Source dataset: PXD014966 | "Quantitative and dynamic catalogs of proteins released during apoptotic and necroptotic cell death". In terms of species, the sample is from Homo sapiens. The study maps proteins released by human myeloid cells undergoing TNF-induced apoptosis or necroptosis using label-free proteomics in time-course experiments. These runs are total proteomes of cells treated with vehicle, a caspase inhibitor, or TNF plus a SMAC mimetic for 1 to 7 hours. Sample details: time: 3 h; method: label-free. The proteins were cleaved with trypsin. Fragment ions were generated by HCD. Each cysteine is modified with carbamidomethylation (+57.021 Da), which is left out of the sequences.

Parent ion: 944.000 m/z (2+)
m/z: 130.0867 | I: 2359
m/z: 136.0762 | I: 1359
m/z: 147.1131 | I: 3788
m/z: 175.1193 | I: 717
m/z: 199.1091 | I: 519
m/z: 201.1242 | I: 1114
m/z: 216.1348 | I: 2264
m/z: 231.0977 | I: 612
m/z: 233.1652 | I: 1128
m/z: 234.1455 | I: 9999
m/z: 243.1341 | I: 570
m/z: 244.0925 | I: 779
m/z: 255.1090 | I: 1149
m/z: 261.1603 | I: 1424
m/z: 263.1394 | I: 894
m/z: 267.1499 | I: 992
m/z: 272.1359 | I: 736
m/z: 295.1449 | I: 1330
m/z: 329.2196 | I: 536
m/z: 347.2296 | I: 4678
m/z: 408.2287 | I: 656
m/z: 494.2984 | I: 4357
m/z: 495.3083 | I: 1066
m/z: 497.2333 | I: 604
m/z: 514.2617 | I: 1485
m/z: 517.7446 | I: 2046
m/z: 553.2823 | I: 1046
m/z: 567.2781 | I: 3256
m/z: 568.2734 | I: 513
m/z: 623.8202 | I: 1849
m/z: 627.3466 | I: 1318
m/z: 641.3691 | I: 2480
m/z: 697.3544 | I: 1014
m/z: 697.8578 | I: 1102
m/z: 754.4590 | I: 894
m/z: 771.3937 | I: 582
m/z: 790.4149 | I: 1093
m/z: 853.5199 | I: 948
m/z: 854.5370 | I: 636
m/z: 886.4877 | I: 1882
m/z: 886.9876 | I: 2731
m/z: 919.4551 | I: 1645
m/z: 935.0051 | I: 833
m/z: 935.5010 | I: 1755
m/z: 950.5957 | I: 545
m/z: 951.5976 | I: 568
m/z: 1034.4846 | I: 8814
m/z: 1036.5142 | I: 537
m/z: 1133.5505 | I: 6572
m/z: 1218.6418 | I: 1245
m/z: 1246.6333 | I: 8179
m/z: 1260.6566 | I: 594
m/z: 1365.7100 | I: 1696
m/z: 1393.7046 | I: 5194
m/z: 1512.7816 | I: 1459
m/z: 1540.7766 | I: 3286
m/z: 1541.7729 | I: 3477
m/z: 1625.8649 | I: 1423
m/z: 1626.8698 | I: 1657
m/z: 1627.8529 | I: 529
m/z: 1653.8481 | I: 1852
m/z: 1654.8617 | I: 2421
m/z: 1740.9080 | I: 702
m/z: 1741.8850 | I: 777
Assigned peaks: y1 +K = 147.1131, y2 +S = 234.1455, y3 +L = 347.2296, y4 +F = 494.2984, y5 +F = 641.3691, y6 +L = 754.4590, y7 +V = 853.5199, y10 +YED = 1260.6566, y14 2+ = 886.4877, b2 +DR = 272.1359, b4 +LE = 514.2617, b5 +I = 627.3466, b6 +Y = 790.4149, b7 +E = 919.4551, b8 +D = 1034.4846, b8 2+ = 517.7446, b9 +V = 1133.5505, b9 2+ = 567.2781, b10 +L = 1246.6333, b10 2+ = 623.8202, b11 +F = 1393.7046, b11 2+ = 697.3544, b12 +F = 1540.7766, b13 +L = 1653.8481, y1-NH3 = 130.0867, y2-H2O = 216.1348, y3-H2O = 329.2196, b2-NH3 = 255.1090, b4-NH3 = 497.2333, a10 = 1218.6418, a11 = 1365.7100, a12 = 1512.7816, a13 = 1625.8649, internal LS = 201.1242, internal LF-CO = 233.1652, internal LE = 243.1341, internal LF = 261.1603, internal FF-CO = 267.1499, internal FF = 295.1449, internal LFF = 408.2287, imm. Y = 136.0762, b11 2+ isotope = 697.8578, y14 2+ isotope = 886.9876, b12 isotope = 1541.7729, a13 isotope = 1626.8698, b13 isotope = 1654.8617
ID: DRLEIYEDVLFFLSK (0.99)
Molecular formula: C89H135N19O26 | Theoretical neutral mass: 1885.9826 Da | Matched intensity: 89% | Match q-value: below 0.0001 | Protein: Pre-mRNA-processing factor 40 homolog A (PRPF40A, O75400) | Order not shown by the fragments: L3-E4